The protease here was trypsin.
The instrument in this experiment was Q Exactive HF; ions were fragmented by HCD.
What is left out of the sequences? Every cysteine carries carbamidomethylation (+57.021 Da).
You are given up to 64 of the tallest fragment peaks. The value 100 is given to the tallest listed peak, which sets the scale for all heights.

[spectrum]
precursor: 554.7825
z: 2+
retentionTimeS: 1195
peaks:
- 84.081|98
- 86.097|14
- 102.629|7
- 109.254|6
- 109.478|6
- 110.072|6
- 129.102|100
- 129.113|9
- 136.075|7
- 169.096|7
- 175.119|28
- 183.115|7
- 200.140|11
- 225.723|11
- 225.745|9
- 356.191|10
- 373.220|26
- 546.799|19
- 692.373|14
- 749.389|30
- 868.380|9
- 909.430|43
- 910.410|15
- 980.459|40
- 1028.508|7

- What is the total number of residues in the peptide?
  Length: 10 residues.

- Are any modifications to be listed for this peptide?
  No modifications to list.

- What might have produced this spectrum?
  1. KACGGYVPTR | 99%

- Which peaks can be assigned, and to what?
  immonium K-17 84.08 | y8 909.43 | y9 980.46 | y7 749.39 | y1 175.12 | y3 373.22 | y6 692.37 | b2 200.14 | y3-17 356.19 | immonium R 129.11 | immonium Y 136.08 | b2-17 183.12

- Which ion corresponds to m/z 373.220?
  You are looking at y3 at m/z 373.220, which corresponds to the last 3 residues (PTR), charge 1+.